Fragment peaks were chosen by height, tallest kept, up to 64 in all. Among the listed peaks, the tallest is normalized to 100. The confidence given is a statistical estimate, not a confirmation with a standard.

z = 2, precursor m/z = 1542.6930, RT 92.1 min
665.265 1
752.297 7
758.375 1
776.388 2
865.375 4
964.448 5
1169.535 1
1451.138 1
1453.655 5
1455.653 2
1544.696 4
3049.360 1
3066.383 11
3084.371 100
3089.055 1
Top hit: VLYDAELSQM(+15.99)QTHVSDTSVVLSM(+15.99)DNNR - 0.60
Peaks accounted for:
- y6, 752.30
- y8, 964.45
- y13, 1453.66
- y7, 865.38
- b26 2+, 1455.65
- y5, 665.27

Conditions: The sample comes from Homo sapiens. Conditions of this sample: material: esophageal biopsy. Protein digestion was performed with trypsin. Analysis was carried out on timsTOF Pro 2.